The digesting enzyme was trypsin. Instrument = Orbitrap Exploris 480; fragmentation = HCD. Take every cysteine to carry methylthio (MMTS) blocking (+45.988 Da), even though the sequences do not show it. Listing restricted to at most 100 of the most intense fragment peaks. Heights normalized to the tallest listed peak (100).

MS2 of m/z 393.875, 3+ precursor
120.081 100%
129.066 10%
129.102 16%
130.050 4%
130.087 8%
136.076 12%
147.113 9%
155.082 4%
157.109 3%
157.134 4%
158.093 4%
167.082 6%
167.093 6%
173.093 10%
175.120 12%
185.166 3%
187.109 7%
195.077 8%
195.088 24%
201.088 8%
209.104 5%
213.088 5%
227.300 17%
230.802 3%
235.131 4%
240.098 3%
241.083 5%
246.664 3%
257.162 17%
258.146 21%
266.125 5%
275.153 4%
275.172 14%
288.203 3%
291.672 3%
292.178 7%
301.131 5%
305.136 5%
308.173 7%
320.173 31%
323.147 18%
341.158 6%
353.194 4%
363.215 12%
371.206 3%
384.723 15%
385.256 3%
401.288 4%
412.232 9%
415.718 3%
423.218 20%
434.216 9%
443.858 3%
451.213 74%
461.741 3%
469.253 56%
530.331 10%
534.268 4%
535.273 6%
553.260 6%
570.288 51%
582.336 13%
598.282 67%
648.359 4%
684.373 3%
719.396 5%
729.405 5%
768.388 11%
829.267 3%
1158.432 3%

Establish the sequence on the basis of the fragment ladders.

The precursor appears at m/z 393.875 with charge 3+; its neutral mass is 1178.603 Da.

From the C-terminus, the y series, with water plus one proton (19.018) as its origin:
y1 147.113: +128.095 = K
y2 275.172: +128.059 = Q
y3 412.232: +137.060 = H
y4 469.253: +57.021 = G
y5 582.336: +113.083 = L/I
y6 729.405: +147.069 = F
From the last y ion up to MH+: 450.21 = a stretch that the mass alone does not identify

Here is the b series, read from the N-terminus and starting from a proton (1.007):
b2 320.173: +319.166 = possibly R + Y
b3 451.213: +131.040 = M
b4 598.282: +147.069 = F
b6 768.388: +170.106 = possibly A + V, or G + L/I
How far from the last b ion to MH+ minus water? 393.21 = a stretch that the mass alone does not identify

Putting the steps together: <gap 319.166>MFLGHQK. This is not a full sequence. Each L may be isoleucine.

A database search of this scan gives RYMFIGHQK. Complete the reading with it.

Gap 319.166 -> RY (319.164)
Peptide mass: 1178.602 Da (calculated).

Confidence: 0.99
Assignments:
  147.113 y1
  275.172 y2
  412.232 y3
  469.253 y4
  235.131 y4++
  582.336 y5
  291.672 y5++
  729.405 y6
  320.173 b2
  451.213 b3
  598.282 b4
  768.388 b6
  129.102 y1-H2O
  130.087 y1-NH3
  257.162 y2-H2O
  258.146 y2-NH3
  292.178 a2
  423.218 a3
  570.288 a4
  167.093 internal GH-CO
  195.088 internal GH
  266.125 internal HQ
  308.173 internal IGH
  323.147 internal GHQ
  120.081 imm F
  136.076 imm Y